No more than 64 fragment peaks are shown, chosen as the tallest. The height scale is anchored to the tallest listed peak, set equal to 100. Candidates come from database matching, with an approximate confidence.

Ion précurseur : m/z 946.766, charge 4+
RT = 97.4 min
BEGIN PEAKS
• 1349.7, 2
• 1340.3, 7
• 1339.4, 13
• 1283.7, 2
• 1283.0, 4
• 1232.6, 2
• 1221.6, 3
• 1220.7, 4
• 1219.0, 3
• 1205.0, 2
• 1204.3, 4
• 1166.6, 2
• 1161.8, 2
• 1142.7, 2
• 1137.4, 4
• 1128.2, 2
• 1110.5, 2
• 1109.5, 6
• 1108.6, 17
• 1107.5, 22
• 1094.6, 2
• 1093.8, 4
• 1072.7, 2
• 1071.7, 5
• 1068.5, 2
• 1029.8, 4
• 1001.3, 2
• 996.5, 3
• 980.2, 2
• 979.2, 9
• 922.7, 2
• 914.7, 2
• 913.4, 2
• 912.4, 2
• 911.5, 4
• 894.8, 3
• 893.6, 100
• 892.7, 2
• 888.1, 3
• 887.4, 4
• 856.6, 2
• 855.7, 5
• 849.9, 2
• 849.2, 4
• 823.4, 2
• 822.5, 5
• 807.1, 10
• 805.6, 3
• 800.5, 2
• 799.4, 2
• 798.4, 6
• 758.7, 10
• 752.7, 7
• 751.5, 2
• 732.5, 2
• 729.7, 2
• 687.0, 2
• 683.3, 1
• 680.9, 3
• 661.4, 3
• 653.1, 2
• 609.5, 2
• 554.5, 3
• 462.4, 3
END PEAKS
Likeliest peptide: [TMTpro]-SVK[TMTpro]PTGSIC[Carbamidomethyl]ASFLTQSYQLPVLDTM[Oxidation]FLR (confident)
Modified residues: a TMTpro tag on the N-terminus, a TMTpro tag on K3, carbamidomethylation on C9 and oxidation on M25
Monoisotopic mass: 3783.0236 Da
Explained intensity: 60%
Bond coverage: 10 of 27
From protein: Soluble lamin-associated protein of 75 kDa (FAM169A, Q9Y6X4)
Protein's organism: Homo sapiens
Peptide ends: one end was not made by the enzyme
Ions assigned:
b3++ 462.4
y9++ 554.5
y6+ 798.4
y6+ isotope 799.4
b10++ 805.6
y7-H2O+ 893.6
y7+ 911.5
y7+ isotope 912.4
b12++ 922.7
b13++ 979.2
b14++ 1029.8
y9+ 1107.5
y9+ isotope 1108.6
b16++ 1137.4
y10+ 1220.7
y10+ isotope 1221.6
b18++ 1283.0
b19++ 1339.4

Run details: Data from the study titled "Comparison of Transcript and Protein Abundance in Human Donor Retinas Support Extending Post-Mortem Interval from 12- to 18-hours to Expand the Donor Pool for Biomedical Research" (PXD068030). The sample was sourced from Homo sapiens. Conditions of this sample: material: retina (macular punch inferior to fovea); mixed in multiplex: post-mortem interval 12 h and 18 h, 7 donors; fraction: high pH fraction 35% acetonitrile. Proteins were cut into peptides with trypsin. Fragmentation was carried out by CID, with Orbitrap Eclipse as the instrument. The fragment scans are low resolution (about ±0.5 m/z).